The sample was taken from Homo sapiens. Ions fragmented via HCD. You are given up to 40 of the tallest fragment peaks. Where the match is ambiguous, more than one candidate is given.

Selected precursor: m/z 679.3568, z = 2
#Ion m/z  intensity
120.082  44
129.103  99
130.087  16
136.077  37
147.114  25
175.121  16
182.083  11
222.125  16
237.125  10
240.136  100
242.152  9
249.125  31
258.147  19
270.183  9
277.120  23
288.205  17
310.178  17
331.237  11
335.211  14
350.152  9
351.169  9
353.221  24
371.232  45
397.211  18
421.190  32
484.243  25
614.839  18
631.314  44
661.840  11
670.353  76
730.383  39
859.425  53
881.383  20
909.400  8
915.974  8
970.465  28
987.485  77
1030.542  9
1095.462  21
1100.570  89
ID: EKIQEVFSSYK
Match confidence: near certain
Monoisotopic mass: 1356.6925 Da | Backbone bonds with an ion: 10 of 10 | Protein's organism: Homo sapiens
Explained peaks: [(120.082, "Imm-F"), (129.103, "y1-H2O"), (130.087, "y1-NH3"), (136.077, "Imm-Y"), (147.114, "y1"), (240.136, "b2-H2O"), (242.152, "internal IQ"), (258.147, "b2"), (310.178, "y2"), (353.221, "b3-H2O"), (371.232, "b3"), (397.211, "y3"), (484.243, "y4"), (614.839, "y10^2+"), (631.314, "y5"), (670.353, "prec-H2O^2+"), (730.383, "y6"), (859.425, "y7"), (970.465, "y8-NH3"), (987.485, "y8"), (1100.570, "y9")]